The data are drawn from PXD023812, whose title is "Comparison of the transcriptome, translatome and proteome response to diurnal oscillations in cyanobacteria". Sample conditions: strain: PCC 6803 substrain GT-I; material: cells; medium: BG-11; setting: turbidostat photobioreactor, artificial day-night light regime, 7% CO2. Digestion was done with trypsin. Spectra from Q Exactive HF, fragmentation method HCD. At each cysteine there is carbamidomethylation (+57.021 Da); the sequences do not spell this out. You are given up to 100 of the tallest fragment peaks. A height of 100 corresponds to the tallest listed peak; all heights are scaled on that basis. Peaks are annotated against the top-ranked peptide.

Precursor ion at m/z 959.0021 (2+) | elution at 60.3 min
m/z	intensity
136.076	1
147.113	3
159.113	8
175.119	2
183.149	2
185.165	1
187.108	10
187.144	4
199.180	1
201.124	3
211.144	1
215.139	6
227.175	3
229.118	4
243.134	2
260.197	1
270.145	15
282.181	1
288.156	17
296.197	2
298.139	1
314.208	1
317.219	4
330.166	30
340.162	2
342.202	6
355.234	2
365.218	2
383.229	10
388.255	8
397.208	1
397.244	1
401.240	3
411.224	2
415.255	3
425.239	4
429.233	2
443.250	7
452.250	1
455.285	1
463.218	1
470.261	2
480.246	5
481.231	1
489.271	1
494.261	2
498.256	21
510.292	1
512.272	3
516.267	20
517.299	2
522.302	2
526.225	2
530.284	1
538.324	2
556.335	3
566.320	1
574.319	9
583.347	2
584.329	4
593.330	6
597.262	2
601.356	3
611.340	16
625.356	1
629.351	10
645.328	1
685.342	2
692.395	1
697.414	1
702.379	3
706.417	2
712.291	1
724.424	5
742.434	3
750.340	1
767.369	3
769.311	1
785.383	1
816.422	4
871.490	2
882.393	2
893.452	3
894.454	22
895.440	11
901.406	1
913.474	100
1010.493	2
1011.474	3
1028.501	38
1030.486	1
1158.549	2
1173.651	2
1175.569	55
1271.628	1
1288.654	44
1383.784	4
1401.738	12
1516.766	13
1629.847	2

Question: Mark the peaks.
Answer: 147.113 (y1 +K); 260.197 (y2 +L); 317.219 (y3 +G); 388.255 (y4 +A); 517.299 (y5 +E); 574.319 (y6 +G); 702.379 (y7 +Q); 816.422 (y8 +N); 913.474 (y9 +P); 1028.501 (y10 +D); 1175.569 (y11 +F); 1288.654 (y12 +L); 1401.738 (y13 +I); 1516.766 (y14 +D); 1629.847 (y15 +L); 187.108 (b2 +SV); 288.156 (b3 +T); 401.240 (b4 +L); 516.267 (b5 +D); 629.351 (b6 +I); 742.434 (b7 +L); 1010.493 (y10-18); 1011.474 (y10-17); 1158.549 (y11-17); 1271.628 (y12-17); 270.145 (b3-18); 383.229 (b4-18); 498.256 (b5-18); 611.340 (b6-18); 724.424 (b7-18); 871.490 (b8-18); 159.113 (a2); 601.356 (a6); 187.144 (int. TL-28); 199.180 (int. IL-28); 201.124 (int. VT); 215.139 (int. TL); 227.175 (int. IL); 229.118 (int. LD); 296.197 (int. VTL-18); 314.208 (int. VTL); 330.166 (int. TLD); 340.162 (int. PNQ); 342.202 (int. LDI); 429.233 (int. VTLD); 443.250 (int. TLDI); 455.285 (int. LDIL); 489.271 (int. DILF); 526.225 (int. PNQGE); 597.262 (int. PNQGEA)

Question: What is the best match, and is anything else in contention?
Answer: SVTLDILFDPNQGEAGLK
Assignment confidence: firm
Close rivals: nothing close

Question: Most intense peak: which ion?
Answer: m/z 913.474 is identified as y9, representing the last 9 residues (PNQGEAGLK), charge 1+.

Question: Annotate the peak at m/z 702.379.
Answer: Ion y7 is the peak at m/z 702.379: the last 7 residues (QGEAGLK), charge 1+.